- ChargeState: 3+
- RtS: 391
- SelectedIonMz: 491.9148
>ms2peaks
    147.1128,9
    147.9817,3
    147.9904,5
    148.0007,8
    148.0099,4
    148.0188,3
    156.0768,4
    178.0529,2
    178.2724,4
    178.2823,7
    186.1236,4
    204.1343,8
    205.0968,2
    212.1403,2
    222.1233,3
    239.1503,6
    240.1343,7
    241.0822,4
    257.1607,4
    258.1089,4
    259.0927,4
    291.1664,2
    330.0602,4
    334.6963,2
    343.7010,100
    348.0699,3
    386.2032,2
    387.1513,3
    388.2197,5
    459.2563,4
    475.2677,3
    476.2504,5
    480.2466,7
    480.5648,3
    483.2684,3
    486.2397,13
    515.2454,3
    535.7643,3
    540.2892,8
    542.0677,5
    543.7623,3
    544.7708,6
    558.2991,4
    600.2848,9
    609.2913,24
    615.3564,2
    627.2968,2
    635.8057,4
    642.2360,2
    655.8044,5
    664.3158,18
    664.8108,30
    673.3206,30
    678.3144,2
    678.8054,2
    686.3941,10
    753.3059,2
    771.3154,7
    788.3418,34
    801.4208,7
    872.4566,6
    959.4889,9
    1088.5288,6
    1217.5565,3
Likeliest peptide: KQEESADARAPSGK (99%)
Monoisotopic mass: 1472.7219 Da | Precursor mass error: +0.4 ppm | Matched intensity: 81% | Bonds covered: 12 of 13 | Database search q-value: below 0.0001 | From protein: Protein flightless-1 homolog (FLII, Q13045) | Observed mass: 1472.723 Da
What each peak is: y1+ at 147.1128, y2-H2O+ at 186.1236, y2+ at 204.1343, b2-H2O+ at 239.1503, b2-NH3+ at 240.1343, internal EE-H2O at 241.0822, b2+ at 257.1607, internal QE at 258.1089, internal EE at 259.0927, y3+ at 291.1664, y7-H2O++ at 334.6963, y7++ at 343.7010, b3+ at 386.2032, internal QEE at 387.1513, y4+ at 388.2197, y5+ at 459.2563, y10++ at 480.2466, parent-NH3+++ at 486.2397, b4+ at 515.2454, y11-H2O++ at 535.7643, b10++ at 543.7623, y11++ at 544.7708, y12-H2O++ at 600.2848, y12++ at 609.2913, y6+ at 615.3564, b12-NH3++ at 627.2968, b12++ at 635.8057, b13-NH3++ at 655.8044, b13++ at 664.3158, y13-NH3++ at 664.8108, b6+ at 673.3206, y7+ at 686.3941, b7-NH3+ at 771.3154, b7+ at 788.3418, y8+ at 801.4208, y9+ at 872.4566, y10+ at 959.4889, y11+ at 1088.5288

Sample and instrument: Species listed for the study: Homo sapiens and Mus musculus. Experimental condition: genotype: JMJD5 catalytically dead mutant. The proteins underwent trypsin digestion. Fragment spectra were generated by HCD and measured on Orbitrap Fusion Lumos.